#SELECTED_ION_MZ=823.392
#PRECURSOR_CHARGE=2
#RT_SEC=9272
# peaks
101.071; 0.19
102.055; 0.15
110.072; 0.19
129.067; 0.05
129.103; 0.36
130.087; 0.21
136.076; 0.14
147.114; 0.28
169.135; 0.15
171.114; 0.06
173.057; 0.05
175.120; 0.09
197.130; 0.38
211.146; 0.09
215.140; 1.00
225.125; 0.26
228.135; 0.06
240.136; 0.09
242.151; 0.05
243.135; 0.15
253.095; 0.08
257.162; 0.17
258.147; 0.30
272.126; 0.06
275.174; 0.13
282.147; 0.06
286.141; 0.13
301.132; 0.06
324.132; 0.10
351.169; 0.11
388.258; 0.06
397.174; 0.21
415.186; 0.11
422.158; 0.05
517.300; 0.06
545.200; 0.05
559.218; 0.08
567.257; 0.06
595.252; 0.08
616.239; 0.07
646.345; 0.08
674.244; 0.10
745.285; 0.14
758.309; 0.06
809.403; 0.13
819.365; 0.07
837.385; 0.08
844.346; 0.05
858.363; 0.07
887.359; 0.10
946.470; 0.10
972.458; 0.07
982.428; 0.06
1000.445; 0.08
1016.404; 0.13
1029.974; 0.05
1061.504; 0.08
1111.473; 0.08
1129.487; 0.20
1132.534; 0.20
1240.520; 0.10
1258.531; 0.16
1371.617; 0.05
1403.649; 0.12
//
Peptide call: ELGDVADHYEELQK (confidence 0.99)
Bond coverage: 11 of 13
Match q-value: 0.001
Order not fixed by the main ion series: E1-L2, G3-D4
Ions assigned:
147.114  y1
275.174  y2
388.258  y3
517.300  y4
646.345  y5
809.403  y6
946.470  y7
1061.504  y8
1132.534  y9
1403.649  y12
243.135  b2
415.186  b4
837.385  b8
1000.445  b9
1129.487  b10
1258.531  b11
1371.617  b12
129.103  y1-H2O
130.087  y1-NH3
257.162  y2-H2O
258.147  y2-NH3
225.125  b2-H2O
282.147  b3-H2O
397.174  b4-H2O
819.365  b8-H2O
982.428  b9-H2O
1111.473  b10-H2O
1240.520  b11-H2O
102.055  a1
215.140  a2
171.114  int(LG)
173.057  int(GD)
242.151  int(LQ)
253.095  int(DH)
272.126  int(GDV)
286.141  int(LGD)
301.132  int(HY)
324.132  int(ADH)
422.158  int(YEE)
545.200  int(DHYE)
559.218  int(HYEE)
101.071  immonium Q
110.072  immonium H
136.076  immonium Y

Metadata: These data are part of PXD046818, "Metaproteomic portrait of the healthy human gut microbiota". The sample: organism: human gut metagenome; material: feces; clinical group: healthy. Proteins were subjected to digestion with trypsin. Acquired on orbitrap with HCD.